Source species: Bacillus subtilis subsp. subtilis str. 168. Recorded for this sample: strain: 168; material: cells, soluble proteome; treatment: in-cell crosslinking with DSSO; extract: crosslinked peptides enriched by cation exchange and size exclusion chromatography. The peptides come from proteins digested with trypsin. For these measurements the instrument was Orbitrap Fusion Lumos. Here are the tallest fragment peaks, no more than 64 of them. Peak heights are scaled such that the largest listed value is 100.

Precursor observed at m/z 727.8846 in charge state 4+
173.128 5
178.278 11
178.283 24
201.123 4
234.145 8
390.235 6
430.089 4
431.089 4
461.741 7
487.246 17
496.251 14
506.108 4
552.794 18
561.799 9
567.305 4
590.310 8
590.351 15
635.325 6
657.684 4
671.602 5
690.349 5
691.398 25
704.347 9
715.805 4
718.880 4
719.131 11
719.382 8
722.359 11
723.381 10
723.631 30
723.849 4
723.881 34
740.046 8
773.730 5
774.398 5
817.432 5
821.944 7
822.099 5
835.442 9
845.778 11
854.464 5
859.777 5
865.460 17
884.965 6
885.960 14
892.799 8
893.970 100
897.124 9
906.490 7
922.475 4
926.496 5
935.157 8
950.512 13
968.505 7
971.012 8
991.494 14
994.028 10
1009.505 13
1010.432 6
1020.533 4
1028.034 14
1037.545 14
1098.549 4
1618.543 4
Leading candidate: NGGGHIVSISSLGSIRYLENYTTVGVSK
Match confidence: secure
Molecular formula: C127H206N36O42; Matched intensity: 70%; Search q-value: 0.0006; Order not fixed by the main ion series: N1-V7, I15-L18, T23-V24, G25-V26, S27-K28
Fragment ions:
internal-SI-CO 173.13
internal-SI 201.12
y2+ 234.15
y4+ 390.24
b10++ 461.74
b11-H2O++ 496.25
b12-H2O++ 552.79
b12++ 561.80
b13++ 590.31
y6+ 590.35
b7+ 635.33
y7+ 691.40
b8-H2O+ 704.35
b8+ 722.36
p-H2O++++ 723.38
p-NH3++++ 723.63
p-NH3++++ isotope 723.88
b21+++ 740.05
b22+++ 773.73
b9-H2O+ 817.43
y14++ 821.94
b9+ 835.44
y8+ 854.46
y15++ 865.46
y16-H2O++ 884.97
y16++ 893.97
b18++ 906.49
b10+ 922.48
y17++ 950.51
y9+ 968.51
b19++ 971.01
b11-H2O+ 991.49
y18++ 994.03
b11+ 1009.51
b20++ 1028.03
y19++ 1037.55